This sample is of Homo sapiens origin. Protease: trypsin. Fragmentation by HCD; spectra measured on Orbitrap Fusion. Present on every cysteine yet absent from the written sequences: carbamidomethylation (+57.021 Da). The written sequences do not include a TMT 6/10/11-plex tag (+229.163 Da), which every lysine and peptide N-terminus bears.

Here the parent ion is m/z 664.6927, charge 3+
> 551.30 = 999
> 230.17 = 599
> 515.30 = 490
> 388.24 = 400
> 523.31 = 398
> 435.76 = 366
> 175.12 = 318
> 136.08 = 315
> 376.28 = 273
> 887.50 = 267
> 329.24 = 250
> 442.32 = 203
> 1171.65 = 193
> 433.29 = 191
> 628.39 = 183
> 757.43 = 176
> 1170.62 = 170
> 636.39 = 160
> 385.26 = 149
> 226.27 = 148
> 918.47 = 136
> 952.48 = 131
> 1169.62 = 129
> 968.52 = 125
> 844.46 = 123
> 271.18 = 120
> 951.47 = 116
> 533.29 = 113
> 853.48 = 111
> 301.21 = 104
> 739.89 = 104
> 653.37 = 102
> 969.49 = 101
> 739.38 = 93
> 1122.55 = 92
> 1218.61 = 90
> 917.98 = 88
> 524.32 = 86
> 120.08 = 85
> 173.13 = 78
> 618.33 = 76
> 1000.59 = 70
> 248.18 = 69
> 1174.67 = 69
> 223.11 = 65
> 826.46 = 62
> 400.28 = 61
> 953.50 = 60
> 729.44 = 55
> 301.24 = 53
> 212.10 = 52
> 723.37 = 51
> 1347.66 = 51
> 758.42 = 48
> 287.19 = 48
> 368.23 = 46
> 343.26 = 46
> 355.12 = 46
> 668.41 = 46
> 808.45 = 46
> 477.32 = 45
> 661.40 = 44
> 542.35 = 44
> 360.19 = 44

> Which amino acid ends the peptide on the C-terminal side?
It is arginine (R).

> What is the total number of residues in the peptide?
Residue count: 15.

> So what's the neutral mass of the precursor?
Computed: 1991.056 Da. Method: (m/z − 1.00728) × 3.

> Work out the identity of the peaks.
175.12: y1 +R
385.26: y3 +PL
271.18: y4^2 +R
435.76: y7^2 +SLE
618.33: y10^2 +SYD
739.38: y12^2 +IE
287.19: b1 +G
400.28: b2 +L
515.30: b3 +D
628.39: b4 +I
757.43: b5 +E
844.46: b6 +S
1122.55: b8 +YD
368.23: y3-NH3
524.32: y4-NH3
653.37: y5-NH3
853.48: y7-NH3
968.52: y8-NH3
1218.61: y10-NH3
1347.66: y11-NH3
826.46: b6-H2O
136.08: immonium Y
230.17: intact tag
739.89: y12^2 M+1

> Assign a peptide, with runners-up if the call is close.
{"GLDIESYDSLERPLR": "99%"}

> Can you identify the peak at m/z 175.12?
Peak at m/z 175.12, assigned y1: the last residue (R), charge 1+.

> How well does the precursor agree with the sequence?
The error is +1.8 ppm relative to the theoretical m/z of 664.6915.

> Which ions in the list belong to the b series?
b1, b2, b3, b4, b5, b6 and b8.

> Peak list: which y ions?
y1, y3, y4, y7, y10 and y12.